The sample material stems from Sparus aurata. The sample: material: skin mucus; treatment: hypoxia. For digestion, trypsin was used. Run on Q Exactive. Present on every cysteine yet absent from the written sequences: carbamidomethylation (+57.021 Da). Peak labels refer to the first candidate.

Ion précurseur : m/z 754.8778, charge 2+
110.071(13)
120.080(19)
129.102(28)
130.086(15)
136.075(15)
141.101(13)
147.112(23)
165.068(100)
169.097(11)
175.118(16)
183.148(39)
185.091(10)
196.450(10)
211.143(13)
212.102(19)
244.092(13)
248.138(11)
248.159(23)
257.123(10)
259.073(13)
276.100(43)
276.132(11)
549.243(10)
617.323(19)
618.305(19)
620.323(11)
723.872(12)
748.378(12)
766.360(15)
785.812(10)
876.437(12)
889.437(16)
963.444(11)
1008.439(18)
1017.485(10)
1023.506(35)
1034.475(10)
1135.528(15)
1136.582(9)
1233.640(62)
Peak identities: 147.112 = y1 +K; 248.159 = y2 +T; 620.323 = y6; 748.378 = y7 +Q; 876.437 = y8 +Q; 1023.506 = y9 +F; 1136.582 = y10 +I; 1233.640 = y11 +P; 617.323 = y11^2+; 276.100 = b2 +M[+15.9949]Q; 129.102 = y1-H2O; 130.086 = y1-NH3; 212.102 = b2-CH4SO; 259.073 = b2-NH3; 183.148 = int PI-CO; 211.143 = int PI; 248.138 = int FQ-CO; 257.123 = int QQ; 276.132 = int FQ; 120.080 = imm F
Match: M[+15.9949]QPIFQQAATETK
ID confidence: 99%
Modifications: oxidation on M1; Chemical formula: C65H105N17O22S; Theoretical neutral mass: 1507.7341 Da; Matched intensity: 55%; From protein: Protein disulfide-isomerase A5 (PDIA5, A0A671XHK1)